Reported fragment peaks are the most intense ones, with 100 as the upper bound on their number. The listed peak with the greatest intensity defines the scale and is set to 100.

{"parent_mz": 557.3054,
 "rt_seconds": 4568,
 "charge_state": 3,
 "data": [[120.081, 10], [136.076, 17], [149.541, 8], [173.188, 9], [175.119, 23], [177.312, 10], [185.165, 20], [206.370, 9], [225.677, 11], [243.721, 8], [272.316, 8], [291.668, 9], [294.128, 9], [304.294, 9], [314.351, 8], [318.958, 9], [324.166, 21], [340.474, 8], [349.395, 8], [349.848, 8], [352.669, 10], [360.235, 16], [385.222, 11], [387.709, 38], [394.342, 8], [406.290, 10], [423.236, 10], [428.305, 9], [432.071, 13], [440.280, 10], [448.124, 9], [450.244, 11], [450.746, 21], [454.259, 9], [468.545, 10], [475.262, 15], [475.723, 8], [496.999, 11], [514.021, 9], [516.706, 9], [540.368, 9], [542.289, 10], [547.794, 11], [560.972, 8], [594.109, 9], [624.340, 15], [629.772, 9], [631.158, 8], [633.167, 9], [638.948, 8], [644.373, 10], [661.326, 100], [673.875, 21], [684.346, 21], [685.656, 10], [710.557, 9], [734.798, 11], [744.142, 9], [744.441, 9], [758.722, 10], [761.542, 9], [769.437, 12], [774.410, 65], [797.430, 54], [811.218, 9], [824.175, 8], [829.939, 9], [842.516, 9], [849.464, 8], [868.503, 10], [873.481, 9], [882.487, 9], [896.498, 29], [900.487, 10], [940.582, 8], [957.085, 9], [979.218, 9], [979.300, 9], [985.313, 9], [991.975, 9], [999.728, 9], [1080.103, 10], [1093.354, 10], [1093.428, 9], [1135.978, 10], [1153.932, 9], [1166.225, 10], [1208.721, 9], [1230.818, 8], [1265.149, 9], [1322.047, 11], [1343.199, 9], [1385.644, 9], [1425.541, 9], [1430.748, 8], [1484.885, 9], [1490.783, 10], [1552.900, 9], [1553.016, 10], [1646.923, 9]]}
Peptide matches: {"VSHVGFGLVLGEDGKR": "almost certain"}
Modified residues: none
Calculated mass: 1668.8948 Da
Precursor mass error: -0.2 ppm
Cleavages seen: 9 of 15
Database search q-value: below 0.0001
Organism: Chlamydomonas reinhardtii
Explained peaks: 661.326 is y6; 774.410 is y7; 797.430 is b8; 387.709 is y7^2; 896.498 is b9; 175.119 is y1; 684.346 is b7; 673.875 is y13^2; 324.166 is b3; 360.235 is y3; 475.262 is y4; 624.340 is y12^2; 769.437 is a8; 120.081 is immonium F; 423.236 is b4; 868.503 is a9; 873.481 is y8

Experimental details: Sample: Chlamydomonas reinhardtii. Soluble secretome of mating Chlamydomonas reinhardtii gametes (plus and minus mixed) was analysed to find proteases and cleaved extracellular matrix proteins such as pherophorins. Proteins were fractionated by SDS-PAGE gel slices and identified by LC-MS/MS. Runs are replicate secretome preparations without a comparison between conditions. Recorded for this sample: material: soluble secretome of mating gametes; extract: SDS-PAGE gel slice, tryptic digest. Protease for the digest: trypsin. Instrument = Orbitrap Fusion.